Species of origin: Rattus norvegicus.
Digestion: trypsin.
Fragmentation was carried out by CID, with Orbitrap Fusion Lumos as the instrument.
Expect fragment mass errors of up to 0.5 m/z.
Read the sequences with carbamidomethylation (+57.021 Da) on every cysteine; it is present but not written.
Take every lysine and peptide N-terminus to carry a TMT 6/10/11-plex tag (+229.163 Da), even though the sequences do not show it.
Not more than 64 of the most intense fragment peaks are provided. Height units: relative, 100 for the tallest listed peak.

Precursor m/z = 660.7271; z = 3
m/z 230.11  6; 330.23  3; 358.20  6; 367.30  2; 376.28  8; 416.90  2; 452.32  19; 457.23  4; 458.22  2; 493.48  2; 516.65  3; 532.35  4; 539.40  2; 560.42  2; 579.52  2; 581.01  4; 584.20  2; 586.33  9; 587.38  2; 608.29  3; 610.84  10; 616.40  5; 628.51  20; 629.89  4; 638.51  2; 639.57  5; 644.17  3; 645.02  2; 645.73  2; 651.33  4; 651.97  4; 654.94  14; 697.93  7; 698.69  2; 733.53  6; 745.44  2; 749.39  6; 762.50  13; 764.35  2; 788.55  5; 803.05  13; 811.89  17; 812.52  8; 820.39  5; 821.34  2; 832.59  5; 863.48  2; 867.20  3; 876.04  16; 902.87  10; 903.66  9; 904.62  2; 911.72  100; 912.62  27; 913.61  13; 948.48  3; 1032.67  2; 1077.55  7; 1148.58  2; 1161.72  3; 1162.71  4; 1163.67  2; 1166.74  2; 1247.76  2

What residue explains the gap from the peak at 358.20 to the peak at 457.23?
The two peaks differ by 99.03; this matches valine (V), residue mass 99.07.

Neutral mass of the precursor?
Neutral mass = 3 × (m/z − 1.00728) = 1979.159 Da.

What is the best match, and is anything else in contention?
QVEYAQEAVKK
Confidence in the match: 99%

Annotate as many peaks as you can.
330.23 = a1, 358.20 = b1, 367.30 = y2^2, 376.28 = y1, 416.90 = y3^2, 452.32 = y4^2, 457.23 = b2, 539.40 = b7^2, 581.01 = y6^2, 586.33 = b3, 587.38 = b3+i, 616.40 = y7^2, 654.94 = precursor-H2O^3, 697.93 = y8^2, 733.53 = y2, 749.39 = b4, 762.50 = y9^2, 803.05 = b10^2, 811.89 = y10^2, 820.39 = b5, 821.34 = b5+i, 832.59 = y3, 903.66 = y4, 904.62 = y4+i, 948.48 = b6, 1032.67 = y5, 1077.55 = b7, 1148.58 = b8, 1247.76 = b9

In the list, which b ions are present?
b1, b2, b3, b4, b5, b6, b7, b8, b9 and b10.

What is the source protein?
Proteasome subunit alpha type-7 (Psma7, P48004), residues 18 to 28; it is shared, with other genes numbering 2.

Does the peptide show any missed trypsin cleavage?
1, C-terminal to K10.